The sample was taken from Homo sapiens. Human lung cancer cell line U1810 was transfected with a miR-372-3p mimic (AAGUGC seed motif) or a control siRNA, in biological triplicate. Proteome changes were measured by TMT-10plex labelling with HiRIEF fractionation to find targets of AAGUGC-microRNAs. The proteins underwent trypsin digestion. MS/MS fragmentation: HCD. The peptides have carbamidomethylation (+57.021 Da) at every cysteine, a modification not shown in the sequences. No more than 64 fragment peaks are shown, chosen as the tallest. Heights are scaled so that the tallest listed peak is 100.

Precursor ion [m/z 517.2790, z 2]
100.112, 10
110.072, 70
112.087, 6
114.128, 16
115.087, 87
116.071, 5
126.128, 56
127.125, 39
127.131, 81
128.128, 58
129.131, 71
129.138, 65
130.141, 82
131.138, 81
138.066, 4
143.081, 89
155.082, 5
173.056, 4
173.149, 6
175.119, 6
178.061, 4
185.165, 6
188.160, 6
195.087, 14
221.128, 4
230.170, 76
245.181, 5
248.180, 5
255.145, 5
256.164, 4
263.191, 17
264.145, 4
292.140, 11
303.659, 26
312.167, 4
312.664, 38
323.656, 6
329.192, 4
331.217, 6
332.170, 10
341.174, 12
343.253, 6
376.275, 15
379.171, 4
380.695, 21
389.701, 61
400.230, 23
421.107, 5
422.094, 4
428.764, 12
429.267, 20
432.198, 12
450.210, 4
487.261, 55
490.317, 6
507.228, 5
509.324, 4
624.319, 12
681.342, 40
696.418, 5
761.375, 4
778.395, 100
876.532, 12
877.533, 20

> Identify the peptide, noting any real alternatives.
(carb)-VLPGHSAGPR [high]

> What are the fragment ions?
110.07 → Imm-H
112.09 → Imm-R-NH3
115.09 → a1+
143.08 → b1+
155.08 → internal-PG
175.12 → y1+
195.09 → internal-GH
255.15 → y2-NH3+
256.16 → b2+
292.14 → internal-PGH
303.66 → y6-H2O++
312.17 → y3-NH3+
312.66 → y6++
329.19 → y3+
332.17 → y7-H2O++
341.17 → y7++
379.17 → internal-PGHS
380.70 → y8-H2O++
389.70 → y8++
400.23 → y4+
450.21 → internal-PGHSA
487.26 → y5+
507.23 → internal-PGHSAG
624.32 → y6+
681.34 → y7+
761.38 → y8-NH3+
778.40 → y8+

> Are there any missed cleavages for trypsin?
None.